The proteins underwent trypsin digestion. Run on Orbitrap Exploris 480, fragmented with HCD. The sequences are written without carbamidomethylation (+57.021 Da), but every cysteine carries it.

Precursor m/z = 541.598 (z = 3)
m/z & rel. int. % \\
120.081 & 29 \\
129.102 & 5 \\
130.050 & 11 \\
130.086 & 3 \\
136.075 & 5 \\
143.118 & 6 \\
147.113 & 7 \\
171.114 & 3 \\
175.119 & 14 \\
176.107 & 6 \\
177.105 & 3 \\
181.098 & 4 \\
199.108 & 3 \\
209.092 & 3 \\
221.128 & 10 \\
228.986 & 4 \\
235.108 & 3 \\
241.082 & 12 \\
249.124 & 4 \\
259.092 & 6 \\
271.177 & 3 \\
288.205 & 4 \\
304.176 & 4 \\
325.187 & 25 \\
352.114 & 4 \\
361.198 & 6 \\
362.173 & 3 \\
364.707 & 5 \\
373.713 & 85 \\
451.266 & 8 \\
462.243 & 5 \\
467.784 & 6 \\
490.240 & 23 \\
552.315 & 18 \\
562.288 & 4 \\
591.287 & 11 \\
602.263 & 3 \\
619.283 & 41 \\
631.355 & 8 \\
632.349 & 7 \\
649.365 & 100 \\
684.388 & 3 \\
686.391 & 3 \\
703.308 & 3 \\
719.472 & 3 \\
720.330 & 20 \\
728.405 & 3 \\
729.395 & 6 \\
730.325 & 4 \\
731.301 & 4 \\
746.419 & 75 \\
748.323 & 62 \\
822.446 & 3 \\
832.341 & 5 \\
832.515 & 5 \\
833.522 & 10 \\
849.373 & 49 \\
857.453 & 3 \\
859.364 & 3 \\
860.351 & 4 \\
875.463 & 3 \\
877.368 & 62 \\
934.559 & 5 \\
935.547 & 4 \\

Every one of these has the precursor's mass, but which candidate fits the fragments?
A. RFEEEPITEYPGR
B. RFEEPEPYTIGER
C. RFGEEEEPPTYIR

C
b and y ions matched: 2 for A, 3 for B and 15 for C.

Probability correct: 0.99
Annotation:
F immonium 120.081
Y immonium 136.075
internal PT-CO 171.114
y1 175.119
internal PT-H2O 181.098
internal PT 199.108
internal EE-H2O 241.082
internal EE 259.092
y2-NH3 271.177
y2 288.205
b2 304.176
y5 2+ 325.187
b3 361.198
internal PTY 362.173
y6-H2O 2+ 364.707
y6 2+ 373.713
y3 451.266
a4 462.243
b4 490.240
y4 552.315
a5 591.287
b5 619.283
y5-H2O 631.355
y5 649.365
a6 720.330
y6-H2O 728.405
y6-NH3 729.395
b6-NH3 731.301
y6 746.419
b6 748.323
a7 849.373
y7-H2O 857.453
b7-H2O 859.364
y7 875.463
b7 877.368